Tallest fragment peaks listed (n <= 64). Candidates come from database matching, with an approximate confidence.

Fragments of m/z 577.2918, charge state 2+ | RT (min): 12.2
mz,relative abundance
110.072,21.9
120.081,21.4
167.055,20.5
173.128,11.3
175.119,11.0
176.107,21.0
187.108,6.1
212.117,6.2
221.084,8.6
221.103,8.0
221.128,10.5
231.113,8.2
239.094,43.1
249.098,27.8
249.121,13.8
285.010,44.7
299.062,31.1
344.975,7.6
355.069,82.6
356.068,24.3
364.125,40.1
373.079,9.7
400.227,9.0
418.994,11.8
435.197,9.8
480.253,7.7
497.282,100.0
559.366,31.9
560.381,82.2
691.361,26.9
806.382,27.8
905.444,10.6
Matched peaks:
175.119  y1+ +R
400.227  y3+ +PQ
497.282  y4+ +P
691.361  y6+ +GH
806.382  y7+ +D
905.444  y8+ +V
249.121  b2+ +FT
480.253  y4-NH3+
231.113  b2-H2O+
221.128  a2+
110.072  imm H
120.081  imm F
Best candidate: FTVDGHPPQR
ID confidence: very high, 99%
Could also be: n/a
Modifications: none
Elemental formula: C51H76N16O15
Monoisotopic mass: 1152.5676 Da
Precursor mass error: +1.2 ppm
Backbone bonds with an ion: 6 of 9
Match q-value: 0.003
Protein match: L-amino acid oxidase LaoA (AFUB_092390, B0YBD2)
Location: 78-87
Neutral mass: 1152.569 Da

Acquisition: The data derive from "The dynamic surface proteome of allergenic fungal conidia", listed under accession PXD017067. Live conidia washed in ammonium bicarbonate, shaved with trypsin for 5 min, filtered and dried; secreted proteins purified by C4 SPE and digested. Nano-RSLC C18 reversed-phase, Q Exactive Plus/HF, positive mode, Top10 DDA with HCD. The digestion used trypsin.